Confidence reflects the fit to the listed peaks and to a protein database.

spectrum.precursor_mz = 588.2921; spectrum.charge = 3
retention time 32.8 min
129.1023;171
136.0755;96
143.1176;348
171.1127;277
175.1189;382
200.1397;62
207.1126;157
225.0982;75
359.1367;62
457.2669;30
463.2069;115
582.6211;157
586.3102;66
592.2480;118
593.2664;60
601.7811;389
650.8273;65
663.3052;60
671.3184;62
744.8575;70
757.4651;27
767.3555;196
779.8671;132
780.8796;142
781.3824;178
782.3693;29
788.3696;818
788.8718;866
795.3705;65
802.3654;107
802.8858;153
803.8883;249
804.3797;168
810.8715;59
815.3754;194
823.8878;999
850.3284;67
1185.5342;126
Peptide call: VASFRPVREEEC[Carbamidomethyl]QR
Certainty: 90%
Other possibilities: none in contention
Elemental formula: C73H119N25O24S; Calculated mass: 1761.8581 Da; Precursor mass error: -2.0 ppm; Share of listed intensity explained: 68%; Backbone bonds with an ion: 6 of 13; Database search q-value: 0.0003
Fragment matches:
- a2, 143.1176
- b2, 171.1127
- y1, 175.1189
- b8++, 457.2669
- y3, 463.2069
- parent-NH3+++, 582.6211
- b10++, 586.3102
- y4, 592.2480
- y9-NH3++, 593.2664
- y9++, 601.7811
- b11++, 650.8273
- y10-NH3++, 671.3184
- y11-NH3++, 744.8575
- y12-NH3++, 788.3696
- y12-NH3++ iso1, 788.8718
- y13-NH3++, 823.8878
- y6, 850.3284
- y9-NH3, 1185.5342

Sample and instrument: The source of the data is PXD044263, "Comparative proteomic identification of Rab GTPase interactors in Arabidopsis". The sample comes from Arabidopsis thaliana. The sample: strain: Col-0; material: roots; treatment: naphthyl acetic acid; dose: 5 µM; time: 3 days after treatment (17 days growth); medium: 0.3x Murashige and Skoog, 1% sucrose, liquid; extract: anti-GFP co-immunoprecipitation of crosslinked microsomes. The enzyme used for digestion was trypsin. Measured on Q Exactive.